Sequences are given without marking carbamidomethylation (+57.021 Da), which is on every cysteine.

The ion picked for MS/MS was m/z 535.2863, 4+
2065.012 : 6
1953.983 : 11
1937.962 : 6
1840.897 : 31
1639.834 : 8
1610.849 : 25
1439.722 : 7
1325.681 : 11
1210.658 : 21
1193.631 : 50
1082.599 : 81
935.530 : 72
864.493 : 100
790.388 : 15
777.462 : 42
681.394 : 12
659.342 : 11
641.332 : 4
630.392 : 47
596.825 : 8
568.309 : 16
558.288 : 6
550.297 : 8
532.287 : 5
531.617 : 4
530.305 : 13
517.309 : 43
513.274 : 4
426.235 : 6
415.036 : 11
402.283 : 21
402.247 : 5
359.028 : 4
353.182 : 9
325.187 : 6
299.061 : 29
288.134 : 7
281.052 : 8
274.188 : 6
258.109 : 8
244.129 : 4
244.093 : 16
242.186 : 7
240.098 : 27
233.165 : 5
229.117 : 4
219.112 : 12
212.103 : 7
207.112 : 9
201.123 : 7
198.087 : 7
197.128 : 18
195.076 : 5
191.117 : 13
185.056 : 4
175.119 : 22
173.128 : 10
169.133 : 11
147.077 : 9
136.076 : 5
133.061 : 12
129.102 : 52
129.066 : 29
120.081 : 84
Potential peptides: {"EQIKSLNN(+0.98)QFASFIDKVR": 0.60, "EQIKSLN(+0.98)NQFASFIDKVR": 0.30, "EQIKSLNNQ(+0.98)FASFIDKVR": 0.05}
Measured neutral mass: 2137.116 Da
Labelled peaks under the best match: {"175.119": "y_1", "274.188": "y_2", "402.283": "y_3", "517.309": "y_4", "630.392": "y_5", "777.462": "y_6", "864.493": "y_7", "935.530": "y_8", "1082.599": "y_9", "1210.658": "y_10", "1325.681": "y_11", "1439.722": "y_12", "1639.834": "y_14", "258.109": "b_2", "1193.631": "y_10-NH3", "596.825": "y_10-H2O^2+", "240.098": "b_2-H2O", "353.182": "b_3-H2O", "568.309": "b_5-H2O", "681.394": "b_6-H2O", "173.128": "internal SL-CO", "191.117": "internal FA-CO", "201.123": "internal SL", "219.112": "internal FA", "229.117": "internal ID", "242.186": "internal IK", "244.093": "internal N(+0.98)Q", "244.129": "internal DK", "120.081": "imm(F)"}

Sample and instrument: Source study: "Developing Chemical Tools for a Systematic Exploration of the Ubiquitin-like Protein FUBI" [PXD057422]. The sample comes from Homo sapiens. Sample conditions: strain: HEK293T; material: cell lysate pulldown; extract: neutravidin affinity pulldown. Peptides were produced with trypsin as the protease. Instrument = Orbitrap Exploris 480. Processing: isotope clusters collapsed and converted to charge 1; other peaks left as measured.